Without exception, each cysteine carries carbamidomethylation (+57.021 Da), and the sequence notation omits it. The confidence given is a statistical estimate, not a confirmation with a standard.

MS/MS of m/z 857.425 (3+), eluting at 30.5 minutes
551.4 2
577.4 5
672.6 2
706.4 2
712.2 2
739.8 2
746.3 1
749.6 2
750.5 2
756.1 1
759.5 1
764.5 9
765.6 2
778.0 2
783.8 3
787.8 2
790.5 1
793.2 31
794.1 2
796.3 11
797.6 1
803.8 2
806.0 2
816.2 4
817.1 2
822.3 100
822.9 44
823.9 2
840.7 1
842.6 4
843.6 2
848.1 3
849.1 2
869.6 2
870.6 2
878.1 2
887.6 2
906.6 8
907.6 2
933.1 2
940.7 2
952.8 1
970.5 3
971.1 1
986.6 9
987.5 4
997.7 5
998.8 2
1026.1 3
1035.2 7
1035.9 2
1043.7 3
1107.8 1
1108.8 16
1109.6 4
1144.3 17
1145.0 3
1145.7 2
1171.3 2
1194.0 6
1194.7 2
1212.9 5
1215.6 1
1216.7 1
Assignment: ALVAFEQGAVGPSKDCAYEGPYLK (firm)
Share of listed intensity explained: 36%
Bond coverage: 12 of 23
Measured neutral mass: 2569.253 Da
Residues the ladder does not order: A1-L2, A9-V10, P12-S13, K14-E19, G20-L23
Peak identities: 793.2 = y14^2, 1144.3 = y21^2, 1108.8 = y20^2, 796.3 = y22^3, 764.5 = y13^2, 986.6 = b10, 906.6 = y17^2, 1035.2 = y19^2, 997.7 = b19^2, 577.4 = y5, 1212.9 = b23^2, 987.5 = b10 M+1, 1043.7 = b11, 970.5 = y18^2, 672.6 = y11^2, 878.1 = y16^2

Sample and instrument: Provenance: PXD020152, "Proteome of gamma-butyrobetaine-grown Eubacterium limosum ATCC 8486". The biological source of the sample is Eubacterium limosum. Digestion enzyme: trypsin. Instrument used: Orbitrap Fusion. Expect fragment mass errors of up to 0.5 m/z.